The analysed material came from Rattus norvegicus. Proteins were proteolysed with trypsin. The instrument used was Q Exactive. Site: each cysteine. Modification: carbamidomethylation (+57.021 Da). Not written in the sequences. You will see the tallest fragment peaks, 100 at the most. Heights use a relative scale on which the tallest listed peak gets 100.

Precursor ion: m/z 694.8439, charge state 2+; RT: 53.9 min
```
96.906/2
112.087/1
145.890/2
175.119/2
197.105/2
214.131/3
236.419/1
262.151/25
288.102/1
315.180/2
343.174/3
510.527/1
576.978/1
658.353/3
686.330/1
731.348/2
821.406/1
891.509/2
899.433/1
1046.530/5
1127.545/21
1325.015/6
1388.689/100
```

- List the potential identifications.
  GREPGAYPALDSR [highly likely]

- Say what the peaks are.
  1388.69 p, 262.15 y2, 1127.55 b11, 1046.53 y10, 214.13 b2, 343.17 b3, 658.35 y6, 731.35 b7, 175.12 y1, 197.11 b2-NH3, 315.18 a3, 821.41 y7, 112.09 imm. R-NH3, 899.43 b9, 686.33 p-NH3++

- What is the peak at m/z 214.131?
  The peak at m/z 214.131 is the ion b2, which here means the first 2 residues (GR), charge 1+.